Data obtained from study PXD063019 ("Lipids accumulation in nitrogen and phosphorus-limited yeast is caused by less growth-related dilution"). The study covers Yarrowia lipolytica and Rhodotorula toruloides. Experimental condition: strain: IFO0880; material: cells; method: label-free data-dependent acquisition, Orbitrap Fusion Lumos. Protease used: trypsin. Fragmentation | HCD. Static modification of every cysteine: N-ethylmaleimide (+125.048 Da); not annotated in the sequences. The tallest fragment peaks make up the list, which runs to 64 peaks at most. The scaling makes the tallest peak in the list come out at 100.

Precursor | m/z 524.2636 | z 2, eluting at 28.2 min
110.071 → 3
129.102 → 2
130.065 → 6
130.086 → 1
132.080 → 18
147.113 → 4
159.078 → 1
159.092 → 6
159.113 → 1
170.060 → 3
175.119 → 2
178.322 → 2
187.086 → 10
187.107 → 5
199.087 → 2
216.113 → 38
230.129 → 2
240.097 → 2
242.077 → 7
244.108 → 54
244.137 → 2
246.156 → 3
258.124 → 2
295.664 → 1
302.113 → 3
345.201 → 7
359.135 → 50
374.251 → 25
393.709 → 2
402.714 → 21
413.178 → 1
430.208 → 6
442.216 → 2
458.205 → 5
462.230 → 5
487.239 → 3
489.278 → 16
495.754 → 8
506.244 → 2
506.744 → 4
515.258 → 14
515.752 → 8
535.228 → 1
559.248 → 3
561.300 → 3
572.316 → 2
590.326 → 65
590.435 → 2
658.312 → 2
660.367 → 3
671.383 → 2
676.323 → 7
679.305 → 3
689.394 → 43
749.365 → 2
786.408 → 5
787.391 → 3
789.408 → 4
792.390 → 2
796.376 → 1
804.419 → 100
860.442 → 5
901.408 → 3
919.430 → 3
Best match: GWDVTDARK (0.99)
Molecular formula: C45H70N14O15
Calculated monoisotopic mass: 1046.5145 Da
Error: -1.8 ppm
Intensity explained: 80%
Cleavages seen: 7 of 8
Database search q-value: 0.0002
Neutral mass: 1046.513 Da
Residues the ladder does not order: A7-R8
What each peak is:
110.071 → 3 "?"
129.102 → 2 "y1-H2O"
130.065 → 6 "?"
130.086 → 1 "y1-NH3"
132.080 → 18 "?"
147.113 → 4 "y1"
159.078 → 1 "?"
159.092 → 6 "W immonium"
159.113 → 1 "?"
170.060 → 3 "?"
175.119 → 2 "?"
178.322 → 2 "?"
187.086 → 10 "?"
187.107 → 5 "?"
199.087 → 2 "?"
216.113 → 38 "a2"
230.129 → 2 "?"
240.097 → 2 "?"
242.077 → 7 "?"
244.108 → 54 "b2"
244.137 → 2 "?"
246.156 → 3 "?"
258.124 → 2 "?"
295.664 → 1 "y5(2+)"
302.113 → 3 "WD internal"
345.201 → 7 "y6(2+)"
359.135 → 50 "b3"
374.251 → 25 "y3"
393.709 → 2 "y7-H2O(2+)"
402.714 → 21 "y7(2+)"
413.178 → 1 "?"
430.208 → 6 "a4"
442.216 → 2 "?"
458.205 → 5 "b4"
462.230 → 5 "?"
487.239 → 3 "y8-NH3(2+)"
489.278 → 16 "y4"
495.754 → 8 "y8(2+)"
506.244 → 2 "?"
506.744 → 4 "?"
515.258 → 14 "prec-H2O(2+)"
515.752 → 8 "prec-NH3(2+)"
535.228 → 1 "?"
559.248 → 3 "b5"
561.300 → 3 "?"
572.316 → 2 "y5-H2O"
590.326 → 65 "y5"
590.435 → 2 "?"
658.312 → 2 "?"
660.367 → 3 "?"
671.383 → 2 "y6-H2O"
676.323 → 7 "?"
679.305 → 3 "?"
689.394 → 43 "y6"
749.365 → 2 "?"
786.408 → 5 "y7-H2O"
787.391 → 3 "y7-NH3"
789.408 → 4 "?"
792.390 → 2 "?"
796.376 → 1 "?"
804.419 → 100 "y7"
860.442 → 5 "?"
901.408 → 3 "b8"
919.430 → 3 "?"